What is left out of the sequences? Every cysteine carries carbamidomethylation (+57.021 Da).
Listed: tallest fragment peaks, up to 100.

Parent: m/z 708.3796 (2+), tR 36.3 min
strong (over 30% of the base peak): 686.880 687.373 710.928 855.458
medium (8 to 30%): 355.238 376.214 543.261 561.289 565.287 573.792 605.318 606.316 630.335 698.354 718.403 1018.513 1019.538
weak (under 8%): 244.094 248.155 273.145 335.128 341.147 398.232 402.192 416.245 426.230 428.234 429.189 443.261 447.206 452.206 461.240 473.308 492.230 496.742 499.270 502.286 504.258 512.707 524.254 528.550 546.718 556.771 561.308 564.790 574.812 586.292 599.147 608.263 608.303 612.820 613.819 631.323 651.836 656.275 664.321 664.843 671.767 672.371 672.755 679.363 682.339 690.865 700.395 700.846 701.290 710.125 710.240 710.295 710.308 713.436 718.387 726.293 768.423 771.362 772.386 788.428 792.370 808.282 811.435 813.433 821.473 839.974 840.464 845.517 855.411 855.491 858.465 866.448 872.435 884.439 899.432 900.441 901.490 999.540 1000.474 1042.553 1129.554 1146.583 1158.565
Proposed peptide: [Carbamyl]-LIQYHLTQQTK 85%
Modifications: carbamylation on the N-terminus
Formula: C63H102N18O19
Backbone bonds with an ion: 8 of 10
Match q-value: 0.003
Neutral mass: 1414.745 Da
Order not fixed by the main ion series: T7-Q8, T10-K11
Peak identities:
855.458,y7
1018.513,y8
698.354,b5
630.335,y10++
718.403,y6
573.792,y9++
561.289,b4
376.214,y3
605.318,y5
565.287,y9-NH3++
248.155,y2
811.435,b6
1146.583,y9
428.234,y7++
564.790,y9-H2O++
398.232,b3
700.395,y6-H2O
1129.554,y9-NH3

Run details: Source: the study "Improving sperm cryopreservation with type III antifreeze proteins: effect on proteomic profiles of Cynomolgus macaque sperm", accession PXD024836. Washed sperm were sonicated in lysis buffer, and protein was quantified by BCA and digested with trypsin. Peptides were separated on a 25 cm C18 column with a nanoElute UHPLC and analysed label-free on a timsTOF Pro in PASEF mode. Sample conditions: organism: Macaca fascicularis; material: sperm. Peptides were produced with trypsin as the protease. Instrument of acquisition: timsTOF Pro.